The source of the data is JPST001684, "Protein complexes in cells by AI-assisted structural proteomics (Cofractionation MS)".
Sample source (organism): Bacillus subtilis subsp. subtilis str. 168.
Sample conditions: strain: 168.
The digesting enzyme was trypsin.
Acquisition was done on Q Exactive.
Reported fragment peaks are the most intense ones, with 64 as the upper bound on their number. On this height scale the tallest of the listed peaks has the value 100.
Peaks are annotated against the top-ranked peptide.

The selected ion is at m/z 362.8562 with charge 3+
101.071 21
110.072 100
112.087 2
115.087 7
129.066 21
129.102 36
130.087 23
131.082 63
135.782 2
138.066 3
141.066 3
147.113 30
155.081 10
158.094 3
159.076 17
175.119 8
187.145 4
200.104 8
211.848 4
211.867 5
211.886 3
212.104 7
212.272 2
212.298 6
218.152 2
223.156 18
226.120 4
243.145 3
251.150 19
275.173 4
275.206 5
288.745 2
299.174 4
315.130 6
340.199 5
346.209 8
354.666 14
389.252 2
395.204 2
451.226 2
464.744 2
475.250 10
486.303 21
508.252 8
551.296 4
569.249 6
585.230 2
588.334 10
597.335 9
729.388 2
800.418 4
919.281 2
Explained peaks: {"y1": 147.11, "y2": 275.21, "y3": 389.25, "y4": 486.30, "y6": 729.39, "y7": 800.42, "y9²⁺": 464.74, "b2": 159.08, "y1-H2O": 129.10, "y1-NH3": 130.09, "y5-NH3": 597.34, "y5-NH3²⁺": 299.17, "b2-H2O": 141.07, "a2": 131.08, "int AGA": 200.10, "int ADQ": 315.13, "int PNK": 340.20, "imm. Q": 101.07}
Top hit: SAGAADQPNKK
Posterior probability: 0.99
Modified residues: none
Formula: C44H75N15O17
Monoisotopic mass: 1085.5465 Da
Mass error: +0.2 ppm
Explained intensity: 46%
Cleavages seen: 7 of 10
Residues whose order the peaks leave open: S1-A2, G3-A4, D6-Q7